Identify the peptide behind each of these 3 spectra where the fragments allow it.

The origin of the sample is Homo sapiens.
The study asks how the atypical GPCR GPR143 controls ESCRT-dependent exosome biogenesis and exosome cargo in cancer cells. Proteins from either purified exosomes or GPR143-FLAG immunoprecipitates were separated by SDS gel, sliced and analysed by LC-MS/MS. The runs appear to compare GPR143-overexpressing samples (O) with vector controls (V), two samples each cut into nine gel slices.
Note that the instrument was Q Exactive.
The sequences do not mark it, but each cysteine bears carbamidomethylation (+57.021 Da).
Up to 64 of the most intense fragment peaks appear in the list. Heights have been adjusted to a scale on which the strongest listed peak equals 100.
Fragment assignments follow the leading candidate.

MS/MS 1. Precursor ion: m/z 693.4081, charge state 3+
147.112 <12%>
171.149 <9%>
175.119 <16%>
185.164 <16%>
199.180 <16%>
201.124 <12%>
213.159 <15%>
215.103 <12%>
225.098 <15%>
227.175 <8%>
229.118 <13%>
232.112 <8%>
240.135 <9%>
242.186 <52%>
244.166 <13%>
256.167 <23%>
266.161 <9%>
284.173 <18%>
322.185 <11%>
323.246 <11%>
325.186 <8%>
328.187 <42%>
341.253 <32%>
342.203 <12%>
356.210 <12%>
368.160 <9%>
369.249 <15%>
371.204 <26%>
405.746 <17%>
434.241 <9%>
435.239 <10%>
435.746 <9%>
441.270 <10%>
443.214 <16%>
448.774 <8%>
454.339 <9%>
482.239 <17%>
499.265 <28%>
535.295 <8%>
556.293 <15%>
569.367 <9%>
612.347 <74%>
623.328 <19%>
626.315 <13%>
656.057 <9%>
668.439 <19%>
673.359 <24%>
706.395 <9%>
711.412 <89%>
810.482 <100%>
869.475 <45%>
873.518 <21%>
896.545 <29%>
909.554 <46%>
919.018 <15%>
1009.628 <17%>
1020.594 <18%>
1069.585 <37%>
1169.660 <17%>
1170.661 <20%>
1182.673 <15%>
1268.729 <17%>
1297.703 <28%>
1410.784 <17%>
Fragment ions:
m/z 147.11: y(1)
m/z 284.17: y(2)
m/z 371.20: y(3)
m/z 499.27: y(4)
m/z 612.35: y(5)
m/z 711.41: y(6)
m/z 356.21: y(6)^2
m/z 810.48: y(7)
m/z 405.75: y(7)^2
m/z 909.55: y(8)
m/z 1069.59: y(9)
m/z 535.30: y(9)^2
m/z 1182.67: y(10)
m/z 1297.70: y(11)
m/z 1410.78: y(12)
m/z 869.48: y(15)^2
m/z 919.02: y(16)^2
m/z 242.19: b(2)
m/z 341.25: b(3)
m/z 454.34: b(4)
m/z 569.37: b(5)
m/z 668.44: b(6)
m/z 896.55: b(8)
m/z 448.77: b(8)^2
m/z 1009.63: b(9)
m/z 1169.66: b(10)
m/z 1268.73: b(11)
m/z 266.16: y(2)-18
m/z 482.24: y(4)-17
m/z 323.25: b(3)-18
m/z 185.16: int. VL-28
m/z 201.12: int. LD-28
m/z 213.16: int. VL
m/z 215.10: int. DV
m/z 225.10: int. SH
m/z 229.12: int. LD
m/z 328.19: int. VLD
m/z 342.20: int. LDL
m/z 441.27: int. LDVL
m/z 443.21: int. DVLD
m/z 1170.66: b(10) M+1
What it could be:
- LKVLDVLDLCVVVLQSHK	0.99

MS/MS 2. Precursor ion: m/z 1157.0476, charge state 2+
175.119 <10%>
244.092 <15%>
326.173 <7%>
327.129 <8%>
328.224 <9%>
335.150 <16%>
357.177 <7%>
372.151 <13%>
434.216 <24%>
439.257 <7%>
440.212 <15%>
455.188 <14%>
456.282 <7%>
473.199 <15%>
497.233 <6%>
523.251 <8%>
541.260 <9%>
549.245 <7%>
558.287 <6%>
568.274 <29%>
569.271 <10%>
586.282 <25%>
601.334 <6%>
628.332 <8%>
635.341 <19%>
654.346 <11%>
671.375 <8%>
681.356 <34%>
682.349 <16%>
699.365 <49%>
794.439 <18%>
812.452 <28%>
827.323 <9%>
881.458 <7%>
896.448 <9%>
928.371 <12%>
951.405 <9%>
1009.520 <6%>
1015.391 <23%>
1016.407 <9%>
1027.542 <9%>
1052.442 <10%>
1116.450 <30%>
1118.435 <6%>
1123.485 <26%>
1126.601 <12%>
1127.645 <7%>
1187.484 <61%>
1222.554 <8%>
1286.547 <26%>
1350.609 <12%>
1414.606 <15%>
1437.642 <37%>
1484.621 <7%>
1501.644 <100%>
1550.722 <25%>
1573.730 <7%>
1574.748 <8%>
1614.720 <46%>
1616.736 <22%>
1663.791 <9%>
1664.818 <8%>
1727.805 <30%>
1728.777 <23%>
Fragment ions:
m/z 175.12: y(1)
m/z 335.15: y(2)
m/z 434.22: y(3)
m/z 549.25: y(4)
m/z 827.32: y(6)
m/z 928.37: y(7)
m/z 1015.39: y(8)
m/z 1116.45: y(9)
m/z 1187.48: y(10)
m/z 1286.55: y(11)
m/z 1414.61: y(12)
m/z 1501.64: y(13)
m/z 1614.72: y(14)
m/z 1727.81: y(15)
m/z 244.09: b(3)
m/z 372.15: b(4)
m/z 473.20: b(5)
m/z 586.28: b(6)
m/z 699.37: b(7)
m/z 812.45: b(8)
m/z 1027.54: b(10)
m/z 1126.60: b(11)
m/z 951.41: y(8)-64
m/z 1052.44: y(9)-64
m/z 1123.49: y(10)-64
m/z 1222.55: y(11)-64
m/z 1350.61: y(12)-64
m/z 1437.64: y(13)-64
m/z 1484.62: y(13)-17
m/z 1550.72: y(14)-64
m/z 1663.79: y(15)-64
m/z 455.19: b(5)-18
m/z 568.27: b(6)-18
m/z 681.36: b(7)-18
m/z 682.35: b(7)-17
m/z 794.44: b(8)-18
m/z 881.46: b(9)-18
m/z 1009.52: b(10)-18
m/z 558.29: a(6)
m/z 671.38: a(7)
m/z 328.22: int. TLL
m/z 456.28: int. QTLL
m/z 569.27: b(6)-18 M+1
m/z 1016.41: y(8) M+1
m/z 1664.82: y(15)-64 M+1
What it could be:
- AGDQTLLISQVATSTMM[+15.9949]DVCR	0.50
- AGDQTLLISQVATSTM[+15.9949]MDVCR	0.45

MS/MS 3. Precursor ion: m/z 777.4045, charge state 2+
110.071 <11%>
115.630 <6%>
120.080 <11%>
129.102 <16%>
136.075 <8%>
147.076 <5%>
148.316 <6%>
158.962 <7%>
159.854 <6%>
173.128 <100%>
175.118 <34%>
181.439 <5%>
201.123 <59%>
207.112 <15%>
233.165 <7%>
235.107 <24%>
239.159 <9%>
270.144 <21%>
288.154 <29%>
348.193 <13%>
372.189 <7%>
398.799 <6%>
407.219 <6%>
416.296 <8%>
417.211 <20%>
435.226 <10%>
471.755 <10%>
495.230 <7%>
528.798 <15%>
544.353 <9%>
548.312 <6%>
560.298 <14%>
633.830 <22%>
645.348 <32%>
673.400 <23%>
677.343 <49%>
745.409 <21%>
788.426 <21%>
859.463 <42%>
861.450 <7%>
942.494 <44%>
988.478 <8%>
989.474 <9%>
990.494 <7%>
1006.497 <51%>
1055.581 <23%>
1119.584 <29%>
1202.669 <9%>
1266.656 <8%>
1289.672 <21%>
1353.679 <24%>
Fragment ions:
m/z 175.12: y(1)
m/z 416.30: y(3)
m/z 544.35: y(4)
m/z 673.40: y(5)
m/z 788.43: y(6)
m/z 859.46: y(7)
m/z 1006.50: y(8)
m/z 1119.58: y(9)
m/z 560.30: y(9)^2
m/z 1266.66: y(10)
m/z 633.83: y(10)^2
m/z 1353.68: y(11)
m/z 677.34: y(11)^2
m/z 201.12: b(2)
m/z 288.15: b(3)
m/z 435.23: b(4)
m/z 548.31: b(5)
m/z 942.49: y(8)-64
m/z 988.48: y(8)-18
m/z 989.47: y(8)-17
m/z 1055.58: y(9)-64
m/z 1289.67: y(11)-64
m/z 645.35: y(11)-64^2
m/z 270.14: b(3)-18
m/z 417.21: b(4)-18
m/z 173.13: a(2)
m/z 745.41: parent-64^2
m/z 207.11: int. SF-28
m/z 235.11: int. SF
m/z 348.19: int. SFI
m/z 495.23: int. SFIM[+15.9949]
m/z 120.08: imm F
What it could be:
- TVSFIM[+15.9949]ADEQLKR	0.99